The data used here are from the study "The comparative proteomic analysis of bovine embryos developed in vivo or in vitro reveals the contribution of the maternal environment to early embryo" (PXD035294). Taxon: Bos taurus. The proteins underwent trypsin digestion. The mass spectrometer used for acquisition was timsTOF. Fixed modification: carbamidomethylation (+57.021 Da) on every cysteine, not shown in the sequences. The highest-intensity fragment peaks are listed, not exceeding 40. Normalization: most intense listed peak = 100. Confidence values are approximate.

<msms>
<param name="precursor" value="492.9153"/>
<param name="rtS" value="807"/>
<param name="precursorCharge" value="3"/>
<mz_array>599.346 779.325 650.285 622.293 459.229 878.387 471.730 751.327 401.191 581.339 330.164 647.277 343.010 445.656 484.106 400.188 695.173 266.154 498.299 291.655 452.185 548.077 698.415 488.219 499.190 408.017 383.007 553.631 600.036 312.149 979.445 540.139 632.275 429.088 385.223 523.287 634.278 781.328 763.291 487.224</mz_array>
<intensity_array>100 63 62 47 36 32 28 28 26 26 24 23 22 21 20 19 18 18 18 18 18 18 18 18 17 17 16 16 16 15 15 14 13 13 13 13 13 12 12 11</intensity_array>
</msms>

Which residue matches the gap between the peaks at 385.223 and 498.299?
The separation is 113.076, consistent with leucine or isoleucine (L/I) at residue mass 113.084.

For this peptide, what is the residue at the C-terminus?
It is lysine (K).

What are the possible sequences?
  NRESYEVTLTHK (prob. 99%)

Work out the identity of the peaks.
- internal EVT, 330.164
- y3, 385.223
- b3, 400.188
- a4, 459.229
- b4, 487.224
- y4, 498.299
- y5-H2O, 581.339
- y5, 599.346
- a5, 622.293
- b5-H2O, 632.275
- b5, 650.285
- y6, 698.415
- a6, 751.327
- b6, 779.325
- b7, 878.387
- b8, 979.445